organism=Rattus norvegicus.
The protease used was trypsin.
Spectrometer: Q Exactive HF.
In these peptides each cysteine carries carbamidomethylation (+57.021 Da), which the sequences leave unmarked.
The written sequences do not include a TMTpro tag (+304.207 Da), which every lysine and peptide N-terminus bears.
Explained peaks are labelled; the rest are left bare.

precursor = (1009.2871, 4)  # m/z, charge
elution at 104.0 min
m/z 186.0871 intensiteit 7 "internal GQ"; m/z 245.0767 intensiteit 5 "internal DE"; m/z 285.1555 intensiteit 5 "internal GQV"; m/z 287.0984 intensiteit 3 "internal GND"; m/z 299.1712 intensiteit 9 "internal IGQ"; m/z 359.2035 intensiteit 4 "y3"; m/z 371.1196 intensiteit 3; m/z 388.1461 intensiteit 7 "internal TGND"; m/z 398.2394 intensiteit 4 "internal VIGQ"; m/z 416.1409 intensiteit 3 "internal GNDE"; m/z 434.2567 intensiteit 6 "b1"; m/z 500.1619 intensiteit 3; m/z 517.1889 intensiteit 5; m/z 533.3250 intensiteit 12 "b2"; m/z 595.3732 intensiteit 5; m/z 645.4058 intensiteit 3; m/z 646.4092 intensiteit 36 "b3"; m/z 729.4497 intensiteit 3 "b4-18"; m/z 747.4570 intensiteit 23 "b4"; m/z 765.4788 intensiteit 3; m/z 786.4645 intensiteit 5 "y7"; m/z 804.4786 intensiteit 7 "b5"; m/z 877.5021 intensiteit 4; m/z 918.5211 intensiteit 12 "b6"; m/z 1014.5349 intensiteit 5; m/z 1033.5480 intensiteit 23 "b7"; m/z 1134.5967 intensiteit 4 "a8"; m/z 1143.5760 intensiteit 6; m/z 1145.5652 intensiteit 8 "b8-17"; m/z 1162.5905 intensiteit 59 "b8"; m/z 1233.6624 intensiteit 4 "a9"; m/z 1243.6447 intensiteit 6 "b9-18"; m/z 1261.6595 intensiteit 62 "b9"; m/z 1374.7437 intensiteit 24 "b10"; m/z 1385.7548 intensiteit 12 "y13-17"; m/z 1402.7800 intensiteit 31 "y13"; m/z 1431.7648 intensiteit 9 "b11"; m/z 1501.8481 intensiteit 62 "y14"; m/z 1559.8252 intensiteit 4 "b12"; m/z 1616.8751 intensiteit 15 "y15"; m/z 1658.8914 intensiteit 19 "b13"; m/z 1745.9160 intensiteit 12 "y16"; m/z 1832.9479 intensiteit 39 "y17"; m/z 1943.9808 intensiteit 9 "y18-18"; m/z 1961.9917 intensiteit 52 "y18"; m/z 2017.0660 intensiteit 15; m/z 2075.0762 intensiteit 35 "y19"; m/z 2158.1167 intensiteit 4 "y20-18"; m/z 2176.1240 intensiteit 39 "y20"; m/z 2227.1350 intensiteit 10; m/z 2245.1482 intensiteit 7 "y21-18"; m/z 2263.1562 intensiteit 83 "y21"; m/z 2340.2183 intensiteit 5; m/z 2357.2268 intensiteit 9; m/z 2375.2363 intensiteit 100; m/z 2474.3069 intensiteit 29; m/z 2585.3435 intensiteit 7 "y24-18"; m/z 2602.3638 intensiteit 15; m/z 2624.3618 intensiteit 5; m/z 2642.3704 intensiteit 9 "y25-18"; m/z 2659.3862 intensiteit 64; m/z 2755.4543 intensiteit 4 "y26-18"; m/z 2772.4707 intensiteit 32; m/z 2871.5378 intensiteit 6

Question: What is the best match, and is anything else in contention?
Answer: EVLTGNDEVIGQVLSTLESEDVPYTAALTAVRPSR, 0.99

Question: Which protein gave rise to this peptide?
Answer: V-type proton ATPase subunit S1 (Atp6ap1, O54715), residues 188 to 222.

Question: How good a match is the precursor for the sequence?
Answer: The mass error is +0.3 ppm, as the calculated m/z is 1009.2868.

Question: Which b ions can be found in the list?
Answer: b1, b2, b3, b4, b5, b6, b7, b8, b9, b10, b11, b12 and b13.

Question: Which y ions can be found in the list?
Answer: y3, y7, y13, y14, y15, y16, y17, y18, y19, y20 and y21.